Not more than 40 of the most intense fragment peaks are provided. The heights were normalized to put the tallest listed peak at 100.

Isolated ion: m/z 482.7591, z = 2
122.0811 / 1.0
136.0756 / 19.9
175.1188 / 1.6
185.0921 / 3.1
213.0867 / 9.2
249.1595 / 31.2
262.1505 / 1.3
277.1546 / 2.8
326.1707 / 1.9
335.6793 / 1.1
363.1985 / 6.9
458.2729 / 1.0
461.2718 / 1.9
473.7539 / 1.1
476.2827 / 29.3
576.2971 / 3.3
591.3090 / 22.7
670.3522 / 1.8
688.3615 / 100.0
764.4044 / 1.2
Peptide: YIPDITSR
Certainty: 99%
Lower-ranked matches: none in contention
Monoisotopic mass: 963.5025 Da
Mass error: +1.1 ppm
Matched intensity: 97%
Precursor neutral mass: 963.504 Da
Order taken from the database: Y1-I2
Fragment matches: imm(Y) at 136.0756 | y1 at 175.1188 | internal-PD-28 at 185.0921 | internal-PD at 213.0867 | a2 at 249.1595 | y2 at 262.1505 | b2 at 277.1546 | internal-IPD at 326.1707 | y6-18^2+ at 335.6793 | y3 at 363.1985 | y4-18 at 458.2729 | parent-18^2+ at 473.7539 | y4 at 476.2827 | y5 at 591.3090 | y6-18 at 670.3522 | y6 at 688.3615

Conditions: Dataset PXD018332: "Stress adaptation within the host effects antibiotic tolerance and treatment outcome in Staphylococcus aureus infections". Taxonomy: Staphylococcus aureus. The study asks how host-mediated stress (acidic pH, neutrophils, murine abscesses) and antibiotic treatment promote antibiotic-tolerant persisters in Staphylococcus aureus. Proteomics of insoluble protein fractions was used to link protein aggregation with dormancy and regrowth. The sample: extract: insoluble protein fraction, trypsin digest. The sample was digested using trypsin. Acquired on Q Exactive.